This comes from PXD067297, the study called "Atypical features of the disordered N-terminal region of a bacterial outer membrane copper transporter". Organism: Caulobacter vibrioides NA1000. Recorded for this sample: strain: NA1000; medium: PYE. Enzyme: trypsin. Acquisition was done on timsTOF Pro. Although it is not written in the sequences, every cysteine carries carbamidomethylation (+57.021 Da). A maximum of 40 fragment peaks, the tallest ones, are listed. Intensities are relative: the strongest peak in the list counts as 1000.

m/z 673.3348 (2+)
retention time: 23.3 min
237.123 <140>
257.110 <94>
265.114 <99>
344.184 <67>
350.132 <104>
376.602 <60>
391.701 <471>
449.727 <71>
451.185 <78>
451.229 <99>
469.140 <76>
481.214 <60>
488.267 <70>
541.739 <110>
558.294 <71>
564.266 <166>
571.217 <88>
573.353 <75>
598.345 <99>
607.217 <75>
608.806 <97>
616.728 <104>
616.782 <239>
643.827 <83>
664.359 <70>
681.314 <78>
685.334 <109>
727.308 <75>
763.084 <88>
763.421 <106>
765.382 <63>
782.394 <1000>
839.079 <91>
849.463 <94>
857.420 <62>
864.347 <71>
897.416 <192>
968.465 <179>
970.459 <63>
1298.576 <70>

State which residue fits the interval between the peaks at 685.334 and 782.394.
Measured gap 97.060 versus residue mass 97.053: a match to proline (P).

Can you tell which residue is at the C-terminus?
Residue: glutamate (E).

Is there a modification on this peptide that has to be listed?
The answer is no.

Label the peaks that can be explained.
int. YAD 350.132; y6++ 391.701; y3+ 451.229; b5+ 564.266; y10++ 616.782; y5+ 685.334; y6+ 782.394; y7+ 897.416; y8+ 968.465

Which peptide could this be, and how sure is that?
{"ITYADPPHRFE": 0.90}

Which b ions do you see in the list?
b5.

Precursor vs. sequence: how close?
We calculate m/z 673.3304, so the error is +6.5 ppm.

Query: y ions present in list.
y3, y5, y6, y7, y8 and y10.

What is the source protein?
Cysteine desulfurase (CCNA_01936, A0A0H3CAQ0), residues 266 to 276.